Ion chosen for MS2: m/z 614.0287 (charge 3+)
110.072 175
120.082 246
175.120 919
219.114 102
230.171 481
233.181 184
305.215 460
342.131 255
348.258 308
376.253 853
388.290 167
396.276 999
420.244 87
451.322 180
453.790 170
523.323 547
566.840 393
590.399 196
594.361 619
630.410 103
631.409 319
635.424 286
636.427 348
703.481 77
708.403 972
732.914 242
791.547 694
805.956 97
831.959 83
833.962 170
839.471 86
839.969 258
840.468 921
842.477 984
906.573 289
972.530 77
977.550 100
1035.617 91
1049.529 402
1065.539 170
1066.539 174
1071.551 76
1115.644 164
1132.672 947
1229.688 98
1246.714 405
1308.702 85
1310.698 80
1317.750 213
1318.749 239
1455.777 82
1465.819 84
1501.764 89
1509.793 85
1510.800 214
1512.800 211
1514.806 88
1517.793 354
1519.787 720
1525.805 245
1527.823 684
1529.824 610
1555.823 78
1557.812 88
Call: [+304.2071]-AFANPEDALK[+304.2071]R
Assignment confidence: high
Modified residues: a TMTpro tag on the N-terminus and a TMTpro tag on K10 | Calculated monoisotopic mass: 1839.0500 Da | Precursor mass error: +7.8 ppm | Cleavages seen: 8 of 10 | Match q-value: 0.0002 | Organism: Mus musculus | Order not shown by the fragments: A8-K10
Fragment matches:
120.082	immonium F
175.120	y1
219.114	int. FA
305.215	tag ion
342.131	int. PED
348.258	a1
376.253	b1
396.276	y4^2+
453.790	y5^2+
523.323	b2
566.840	y7^2+
590.399	y2-17
594.361	b3
703.481	y3-17
708.403	b4
732.914	y10^2+
791.547	y4
906.573	y5
1035.617	y6
1049.529	b7
1115.644	y7-17
1132.672	y7
1229.688	y8-17
1246.714	y8
1317.750	y9
1318.749	y9 isotope

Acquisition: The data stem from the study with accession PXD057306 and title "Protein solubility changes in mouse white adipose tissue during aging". Sample species: Mus musculus. Conditions of this sample: run type: fraction series; material: white adipose tissue; fraction: basic pH reverse phase fraction 34. The proteins had been digested by trypsin. How were the spectra acquired? On Q Exactive HF, using HCD.